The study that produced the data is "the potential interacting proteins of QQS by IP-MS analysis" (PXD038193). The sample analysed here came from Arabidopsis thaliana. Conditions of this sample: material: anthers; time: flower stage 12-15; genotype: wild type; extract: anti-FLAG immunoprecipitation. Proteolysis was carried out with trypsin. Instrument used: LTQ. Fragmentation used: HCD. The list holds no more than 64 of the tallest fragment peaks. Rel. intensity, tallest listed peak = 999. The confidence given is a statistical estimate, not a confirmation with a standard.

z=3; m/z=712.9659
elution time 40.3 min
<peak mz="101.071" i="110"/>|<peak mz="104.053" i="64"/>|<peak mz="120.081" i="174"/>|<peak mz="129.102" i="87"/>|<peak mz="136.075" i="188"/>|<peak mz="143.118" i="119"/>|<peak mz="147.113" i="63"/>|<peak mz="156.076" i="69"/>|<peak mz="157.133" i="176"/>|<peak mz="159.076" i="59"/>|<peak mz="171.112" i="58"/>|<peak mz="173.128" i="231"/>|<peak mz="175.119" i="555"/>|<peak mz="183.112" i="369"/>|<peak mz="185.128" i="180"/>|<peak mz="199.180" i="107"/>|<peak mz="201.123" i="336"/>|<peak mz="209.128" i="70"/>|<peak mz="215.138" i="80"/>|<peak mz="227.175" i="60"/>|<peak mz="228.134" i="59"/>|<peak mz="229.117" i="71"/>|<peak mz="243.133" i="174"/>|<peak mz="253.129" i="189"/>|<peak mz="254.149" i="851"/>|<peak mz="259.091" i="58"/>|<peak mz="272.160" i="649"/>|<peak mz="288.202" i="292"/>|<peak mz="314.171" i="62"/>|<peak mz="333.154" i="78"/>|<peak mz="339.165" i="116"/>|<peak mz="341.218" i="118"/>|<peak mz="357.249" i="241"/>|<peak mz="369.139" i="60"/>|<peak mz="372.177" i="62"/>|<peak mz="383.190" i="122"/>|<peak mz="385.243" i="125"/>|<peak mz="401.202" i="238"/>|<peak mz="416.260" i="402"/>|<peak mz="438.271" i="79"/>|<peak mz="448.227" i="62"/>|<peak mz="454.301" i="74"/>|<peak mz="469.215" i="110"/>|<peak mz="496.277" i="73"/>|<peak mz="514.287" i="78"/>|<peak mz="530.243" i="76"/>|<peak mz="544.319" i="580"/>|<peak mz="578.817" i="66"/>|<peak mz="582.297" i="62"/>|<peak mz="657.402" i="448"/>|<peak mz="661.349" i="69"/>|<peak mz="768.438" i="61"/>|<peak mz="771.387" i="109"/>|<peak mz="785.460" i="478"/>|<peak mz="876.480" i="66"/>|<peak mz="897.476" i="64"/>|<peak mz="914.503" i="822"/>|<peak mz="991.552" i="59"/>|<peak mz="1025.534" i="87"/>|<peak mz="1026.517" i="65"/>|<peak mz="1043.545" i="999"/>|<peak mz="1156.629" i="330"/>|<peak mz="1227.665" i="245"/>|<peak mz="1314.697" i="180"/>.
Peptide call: GIGDGTVSYGMDDGDDIYMR [90%]
Formula: C88H133N23O35S2 | Matched intensity: 10% | Bonds covered: 5 of 19 | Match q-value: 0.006 | Residues whose order the peaks leave open: G1-I2, D4-D16, Y18-M19
Annotation:
<peak mz="101.071" i="110"/> = n/a|<peak mz="104.053" i="64"/> = immonium M|<peak mz="120.081" i="174"/> = n/a|<peak mz="129.102" i="87"/> = n/a|<peak mz="136.075" i="188"/> = immonium Y|<peak mz="143.118" i="119"/> = a2|<peak mz="147.113" i="63"/> = n/a|<peak mz="156.076" i="69"/> = n/a|<peak mz="157.133" i="176"/> = n/a|<peak mz="159.076" i="59"/> = n/a|<peak mz="171.112" i="58"/> = b2|<peak mz="173.128" i="231"/> = n/a|<peak mz="175.119" i="555"/> = y1|<peak mz="183.112" i="369"/> = n/a|<peak mz="185.128" i="180"/> = n/a|<peak mz="199.180" i="107"/> = n/a|<peak mz="201.123" i="336"/> = n/a|<peak mz="209.128" i="70"/> = n/a|<peak mz="215.138" i="80"/> = n/a|<peak mz="227.175" i="60"/> = n/a|<peak mz="228.134" i="59"/> = b3|<peak mz="229.117" i="71"/> = n/a|<peak mz="243.133" i="174"/> = n/a|<peak mz="253.129" i="189"/> = n/a|<peak mz="254.149" i="851"/> = n/a|<peak mz="259.091" i="58"/> = n/a|<peak mz="272.160" i="649"/> = n/a|<peak mz="288.202" i="292"/> = n/a|<peak mz="314.171" i="62"/> = n/a|<peak mz="333.154" i="78"/> = n/a|<peak mz="339.165" i="116"/> = n/a|<peak mz="341.218" i="118"/> = n/a|<peak mz="357.249" i="241"/> = n/a|<peak mz="369.139" i="60"/> = n/a|<peak mz="372.177" i="62"/> = n/a|<peak mz="383.190" i="122"/> = n/a|<peak mz="385.243" i="125"/> = n/a|<peak mz="401.202" i="238"/> = n/a|<peak mz="416.260" i="402"/> = n/a|<peak mz="438.271" i="79"/> = n/a|<peak mz="448.227" i="62"/> = n/a|<peak mz="454.301" i="74"/> = n/a|<peak mz="469.215" i="110"/> = y3|<peak mz="496.277" i="73"/> = n/a|<peak mz="514.287" i="78"/> = n/a|<peak mz="530.243" i="76"/> = n/a|<peak mz="544.319" i="580"/> = n/a|<peak mz="578.817" i="66"/> = n/a|<peak mz="582.297" i="62"/> = y4|<peak mz="657.402" i="448"/> = n/a|<peak mz="661.349" i="69"/> = n/a|<peak mz="768.438" i="61"/> = n/a|<peak mz="771.387" i="109"/> = n/a|<peak mz="785.460" i="478"/> = n/a|<peak mz="876.480" i="66"/> = n/a|<peak mz="897.476" i="64"/> = n/a|<peak mz="914.503" i="822"/> = n/a|<peak mz="991.552" i="59"/> = n/a|<peak mz="1025.534" i="87"/> = n/a|<peak mz="1026.517" i="65"/> = n/a|<peak mz="1043.545" i="999"/> = n/a|<peak mz="1156.629" i="330"/> = n/a|<peak mz="1227.665" i="245"/> = n/a|<peak mz="1314.697" i="180"/> = n/a.